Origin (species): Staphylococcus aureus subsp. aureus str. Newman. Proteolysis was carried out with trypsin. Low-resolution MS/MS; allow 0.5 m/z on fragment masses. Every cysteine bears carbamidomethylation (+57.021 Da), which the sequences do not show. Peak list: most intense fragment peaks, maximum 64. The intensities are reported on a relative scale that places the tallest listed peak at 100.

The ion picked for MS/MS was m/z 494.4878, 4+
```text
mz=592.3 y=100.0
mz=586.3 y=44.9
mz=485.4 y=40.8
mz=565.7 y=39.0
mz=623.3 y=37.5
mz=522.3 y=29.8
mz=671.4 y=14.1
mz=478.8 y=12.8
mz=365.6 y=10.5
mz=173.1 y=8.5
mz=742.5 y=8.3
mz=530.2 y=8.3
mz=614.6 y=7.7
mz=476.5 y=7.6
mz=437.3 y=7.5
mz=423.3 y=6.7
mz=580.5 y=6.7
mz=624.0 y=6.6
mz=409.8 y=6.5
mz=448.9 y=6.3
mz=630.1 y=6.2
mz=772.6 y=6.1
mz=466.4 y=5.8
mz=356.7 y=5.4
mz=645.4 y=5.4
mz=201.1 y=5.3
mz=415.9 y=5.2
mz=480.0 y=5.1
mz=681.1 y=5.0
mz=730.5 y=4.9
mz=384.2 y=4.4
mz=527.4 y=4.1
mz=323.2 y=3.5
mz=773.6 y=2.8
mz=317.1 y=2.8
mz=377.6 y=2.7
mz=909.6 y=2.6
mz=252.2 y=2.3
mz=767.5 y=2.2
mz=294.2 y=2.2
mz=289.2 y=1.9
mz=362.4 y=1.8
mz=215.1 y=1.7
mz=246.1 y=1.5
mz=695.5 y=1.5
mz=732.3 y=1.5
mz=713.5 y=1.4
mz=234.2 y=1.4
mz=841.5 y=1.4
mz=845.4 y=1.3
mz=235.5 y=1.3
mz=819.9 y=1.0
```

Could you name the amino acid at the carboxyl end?
It is arginine (R).

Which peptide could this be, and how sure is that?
{"SIK(+8)DYDDSSDEFK(+8)PFR(+10)": "confident, 99%"}

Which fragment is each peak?
m/z 592.3: y14^3+
m/z 565.7: y9^2+
m/z 623.3: y10^2+
m/z 522.3: y8^2+
m/z 478.8: y7^2+
m/z 365.6: b6^2+
m/z 173.1: a2
m/z 423.3: b7^2+
m/z 201.1: b2
m/z 681.1: y11^2+
m/z 730.5: b6

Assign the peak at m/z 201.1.
It is b2 at m/z 201.1: the first 2 residues (SI), charge 1+.

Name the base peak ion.
m/z 592.3 = y14^3+; the last 14 residues (KDYDDSSDEFKPFR), charge 3+.

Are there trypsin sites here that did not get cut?
None present.

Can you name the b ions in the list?
b2, b6 and b7.